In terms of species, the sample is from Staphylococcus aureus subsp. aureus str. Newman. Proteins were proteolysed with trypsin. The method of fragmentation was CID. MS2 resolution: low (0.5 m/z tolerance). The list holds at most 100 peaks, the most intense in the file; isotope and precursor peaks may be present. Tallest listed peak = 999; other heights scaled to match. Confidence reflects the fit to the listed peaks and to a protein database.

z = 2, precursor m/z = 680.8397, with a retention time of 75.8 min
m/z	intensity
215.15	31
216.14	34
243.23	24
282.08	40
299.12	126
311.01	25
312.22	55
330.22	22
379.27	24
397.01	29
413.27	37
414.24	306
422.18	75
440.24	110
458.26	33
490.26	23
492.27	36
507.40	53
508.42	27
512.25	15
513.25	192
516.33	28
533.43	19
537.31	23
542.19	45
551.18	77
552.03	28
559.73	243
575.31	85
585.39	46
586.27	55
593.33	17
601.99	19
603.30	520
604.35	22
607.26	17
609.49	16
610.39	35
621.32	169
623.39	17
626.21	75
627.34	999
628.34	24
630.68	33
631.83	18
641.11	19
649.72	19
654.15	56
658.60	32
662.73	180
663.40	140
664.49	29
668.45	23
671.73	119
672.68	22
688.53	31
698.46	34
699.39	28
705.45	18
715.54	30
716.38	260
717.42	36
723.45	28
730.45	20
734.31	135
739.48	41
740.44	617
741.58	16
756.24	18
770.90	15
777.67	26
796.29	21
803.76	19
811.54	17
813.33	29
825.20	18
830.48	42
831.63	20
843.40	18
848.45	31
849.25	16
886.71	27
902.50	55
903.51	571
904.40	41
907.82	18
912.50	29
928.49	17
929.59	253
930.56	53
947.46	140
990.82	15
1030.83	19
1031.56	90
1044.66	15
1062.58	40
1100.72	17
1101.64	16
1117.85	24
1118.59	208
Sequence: ELSQYINVDNR[Label:13C(6)15N(4)] [very strong, 99%]
Formula: C51[13C]6H91N13[15N]4O21
Matched intensity: 71%
Cleavages seen: 8 of 10
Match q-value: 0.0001
From protein: ATP-dependent 6-phosphofructokinase (pfkA, A6QHN3)
Location: 235-245
Species: Staphylococcus aureus
Measured neutral mass: 1359.665 Da
Explained peaks: a2 (215.15), b2 (243.23), y2 (299.12), b3-18 (312.22), b3 (330.22), y3 (414.24), b4-18 (440.24), b4 (458.26), y4 (513.25), y8^2 (516.33), y9^2 (559.73), b5-18 (603.30), y5-17 (610.39), b5 (621.32), y5 (627.34), y5 iso1 (628.34), p-18^2 (671.73), b6-18 (716.38), y6-17 (723.45), b6 (734.31), y6 (740.44), y6 iso1 (741.58), b7-18 (830.48), b7-18 iso1 (831.63), b7 (848.45), b7 iso1 (849.25), y7 (903.51), y7 iso1 (904.40), b8-18 (929.59), b8 (947.46), y8 (1031.56), b9 (1062.58), y9 (1118.59)